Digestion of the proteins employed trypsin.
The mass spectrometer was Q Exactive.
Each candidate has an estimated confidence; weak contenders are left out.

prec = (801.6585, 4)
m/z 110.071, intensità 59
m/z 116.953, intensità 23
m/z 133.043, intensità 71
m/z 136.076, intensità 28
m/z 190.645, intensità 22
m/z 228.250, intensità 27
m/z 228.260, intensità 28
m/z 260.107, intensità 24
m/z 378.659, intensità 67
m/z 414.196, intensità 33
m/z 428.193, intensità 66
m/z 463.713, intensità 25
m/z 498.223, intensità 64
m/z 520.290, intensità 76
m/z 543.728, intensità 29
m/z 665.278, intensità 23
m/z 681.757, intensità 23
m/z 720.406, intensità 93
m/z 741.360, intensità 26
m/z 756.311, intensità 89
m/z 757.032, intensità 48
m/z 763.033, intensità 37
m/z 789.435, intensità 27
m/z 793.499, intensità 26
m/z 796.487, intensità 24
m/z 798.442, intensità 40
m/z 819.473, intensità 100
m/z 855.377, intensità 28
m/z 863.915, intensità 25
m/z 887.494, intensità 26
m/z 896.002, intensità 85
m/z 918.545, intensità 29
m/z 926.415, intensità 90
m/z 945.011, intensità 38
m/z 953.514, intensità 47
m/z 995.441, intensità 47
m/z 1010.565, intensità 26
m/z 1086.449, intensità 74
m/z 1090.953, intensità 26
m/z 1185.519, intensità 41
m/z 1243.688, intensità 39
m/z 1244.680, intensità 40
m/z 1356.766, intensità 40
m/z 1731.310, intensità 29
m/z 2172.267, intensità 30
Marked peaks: no ion series assigned
Best match: no peptide assigned